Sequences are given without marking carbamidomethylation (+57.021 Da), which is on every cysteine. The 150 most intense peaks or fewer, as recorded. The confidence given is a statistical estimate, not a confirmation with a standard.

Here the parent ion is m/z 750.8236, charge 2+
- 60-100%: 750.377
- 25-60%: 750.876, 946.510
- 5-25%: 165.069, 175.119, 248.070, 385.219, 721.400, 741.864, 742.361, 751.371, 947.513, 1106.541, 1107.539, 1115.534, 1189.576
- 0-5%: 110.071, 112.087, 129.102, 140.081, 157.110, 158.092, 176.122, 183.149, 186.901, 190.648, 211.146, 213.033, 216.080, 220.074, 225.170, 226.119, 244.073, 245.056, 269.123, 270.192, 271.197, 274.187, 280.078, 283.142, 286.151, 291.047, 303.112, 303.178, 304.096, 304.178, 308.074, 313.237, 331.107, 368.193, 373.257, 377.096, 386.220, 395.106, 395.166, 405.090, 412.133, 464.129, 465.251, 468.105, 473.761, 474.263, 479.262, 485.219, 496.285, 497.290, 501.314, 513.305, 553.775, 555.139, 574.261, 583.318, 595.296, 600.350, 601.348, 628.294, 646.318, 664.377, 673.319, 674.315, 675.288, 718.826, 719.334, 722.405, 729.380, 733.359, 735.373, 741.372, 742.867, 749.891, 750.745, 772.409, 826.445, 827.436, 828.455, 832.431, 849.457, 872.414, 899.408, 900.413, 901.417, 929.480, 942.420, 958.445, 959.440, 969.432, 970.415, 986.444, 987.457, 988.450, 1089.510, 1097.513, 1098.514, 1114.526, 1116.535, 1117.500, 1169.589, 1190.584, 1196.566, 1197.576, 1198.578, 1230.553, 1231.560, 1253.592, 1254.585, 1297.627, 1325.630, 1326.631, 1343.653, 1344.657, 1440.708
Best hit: SCM[Oxidation]CPQGYQVVR
Reliability: near certain, 99%
Elemental formula: C60H97N19O20S3
Calculated monoisotopic mass: 1499.6319 Da
Cleavages seen: 10 of 11
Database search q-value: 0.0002
Protein: EGF-containing fibulin-like extracellular matrix protein 1 (EFEMP1, Q12805)
Residues: 317-328
Precursor neutral mass: 1499.633 Da
Specificity: one end was not made by the enzyme
Matched peaks:
imm. R-NH3	112.087
y1-H2O	157.110
y1-NH3	158.092
y1	175.119
y1 M+1	176.122
a2	220.074
int PQ	226.119
b2	248.070
y2	274.187
int CM[Oxidation]-CO	280.078
int PQG	283.142
int CM[Oxidation]	308.074
b3-CH4SO	331.107
y3	373.257
b3-H2O	377.096
b3	395.106
y8-NH3²⁺	465.251
int CM[Oxidation]C	468.105
y8²⁺	473.761
y8²⁺ M+1	474.263
y4	501.314
y9²⁺	553.775
b4	555.139
int PQGYQ	574.261
y5	664.377
precursor-CH4SO²⁺	718.826
precursor-CH4SO²⁺ M+1	719.334
y6	721.400
y6 M+1	722.405
y7-NH3	832.431
y7	849.457
y8-NH3	929.480
y8	946.510
y8 M+1	947.513
y9-NH3	1089.510
y9	1106.541
y9 M+1	1107.539
y10-CH4SO	1189.576
y10-CH4SO M+1	1190.584

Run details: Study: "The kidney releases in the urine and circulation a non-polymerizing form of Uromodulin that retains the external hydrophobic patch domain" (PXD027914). The sample is from Homo sapiens. The sample: material: urine; method: Orbitrap Exploris 480, FAIMS 3 compensation voltages, 180 min gradient. The peptides come from proteins digested with trypsin. The method of fragmentation was HCD.